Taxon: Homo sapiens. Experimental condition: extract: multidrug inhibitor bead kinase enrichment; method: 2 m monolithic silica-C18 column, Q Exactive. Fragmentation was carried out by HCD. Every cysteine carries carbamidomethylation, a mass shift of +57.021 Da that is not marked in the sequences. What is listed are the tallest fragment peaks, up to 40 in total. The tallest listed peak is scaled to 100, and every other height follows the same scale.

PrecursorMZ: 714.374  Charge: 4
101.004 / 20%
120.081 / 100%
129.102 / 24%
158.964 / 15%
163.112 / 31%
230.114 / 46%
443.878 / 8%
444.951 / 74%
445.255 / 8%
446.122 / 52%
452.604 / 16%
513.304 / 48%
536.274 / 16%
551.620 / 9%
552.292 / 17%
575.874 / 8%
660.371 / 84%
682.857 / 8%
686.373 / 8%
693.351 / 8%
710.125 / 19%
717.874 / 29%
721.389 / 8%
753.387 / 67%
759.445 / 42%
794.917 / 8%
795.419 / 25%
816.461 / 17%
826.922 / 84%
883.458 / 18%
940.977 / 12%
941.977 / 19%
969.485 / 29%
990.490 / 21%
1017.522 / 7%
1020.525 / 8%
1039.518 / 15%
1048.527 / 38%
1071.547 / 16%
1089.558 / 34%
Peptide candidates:
1) KVDAVFVGTGDLFAAM[+15.9949]LLAWTHKHPN, firm, 99%
Modifications: oxidation on M16
From protein: Pyridoxal kinase (PDXK, O00764)
Location: 225-250
Residues the ladder does not order: K1-V5, A15-L17, A19-H24, P25-N26
Ion assignments: 120.081 is imm F, 660.371 is b6, 826.922 is y14^2, 753.387 is y13^2, 513.304 is b5, 230.114 is y2, 759.445 is b7, 1048.527 is y19^2, 1089.558 is b11, 717.874 is y12^2, 969.485 is y17^2, 990.490 is y8, 883.458 is y15^2, 552.292 is y9^2, 816.461 is b8, 536.274 is b11-18^2, 1071.547 is b11-18, 1039.518 is y19-18^2, 940.977 is y16^2, 551.620 is y14^3, 721.389 is y13-64^2, 794.917 is y14-64^2